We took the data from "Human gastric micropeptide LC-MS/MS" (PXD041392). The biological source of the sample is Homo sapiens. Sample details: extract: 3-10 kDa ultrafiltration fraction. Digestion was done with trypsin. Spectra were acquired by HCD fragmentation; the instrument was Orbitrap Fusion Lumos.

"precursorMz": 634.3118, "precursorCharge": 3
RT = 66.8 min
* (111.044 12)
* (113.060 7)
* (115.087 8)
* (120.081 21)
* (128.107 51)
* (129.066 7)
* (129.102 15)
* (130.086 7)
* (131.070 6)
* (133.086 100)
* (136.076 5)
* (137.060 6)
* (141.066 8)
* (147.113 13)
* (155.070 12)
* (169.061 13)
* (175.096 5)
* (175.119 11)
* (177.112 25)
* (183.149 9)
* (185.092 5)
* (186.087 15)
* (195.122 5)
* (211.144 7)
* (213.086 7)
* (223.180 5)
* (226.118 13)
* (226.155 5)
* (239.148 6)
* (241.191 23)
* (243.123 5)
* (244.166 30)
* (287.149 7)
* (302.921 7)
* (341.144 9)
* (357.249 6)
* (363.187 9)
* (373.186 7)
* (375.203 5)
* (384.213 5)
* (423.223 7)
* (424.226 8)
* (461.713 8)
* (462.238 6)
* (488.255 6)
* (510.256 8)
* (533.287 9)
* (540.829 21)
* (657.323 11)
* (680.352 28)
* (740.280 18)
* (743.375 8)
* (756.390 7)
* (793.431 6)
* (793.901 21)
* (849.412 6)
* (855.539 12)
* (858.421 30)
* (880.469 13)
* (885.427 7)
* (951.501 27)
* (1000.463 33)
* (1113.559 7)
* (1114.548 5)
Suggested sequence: unknown
Neutral mass: 1899.914 Da